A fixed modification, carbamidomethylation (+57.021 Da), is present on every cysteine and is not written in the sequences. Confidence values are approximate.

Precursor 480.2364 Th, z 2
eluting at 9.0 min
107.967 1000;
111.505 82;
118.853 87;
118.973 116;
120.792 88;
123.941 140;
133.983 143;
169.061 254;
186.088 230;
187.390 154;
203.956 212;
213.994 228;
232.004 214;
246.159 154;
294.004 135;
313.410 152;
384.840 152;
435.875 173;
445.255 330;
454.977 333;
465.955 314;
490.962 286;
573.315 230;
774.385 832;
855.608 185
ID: GQSNQAQAR
Confidence: firm
Modifications: none; Chemical formula: C36H62N16O15; Precursor mass error: +0.2 ppm; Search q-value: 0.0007; Taxon: Homo sapiens; Order taken from the database: G1-Q2, S3-N4, A6-Q7, A8-R9
Annotated peaks: {"774.385": "y7", "445.255": "y4", "169.061": "b2-17", "186.088": "b2", "573.315": "y5", "246.159": "y2"}

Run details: Sample species: Homo sapiens. Experimental condition: strain: HepG2; material: cell lysate; extract: biotinylated RNA probe streptavidin pull-down; fraction: gel band 04. The proteins underwent trypsin digestion. Analysis was carried out on Orbitrap Fusion Lumos.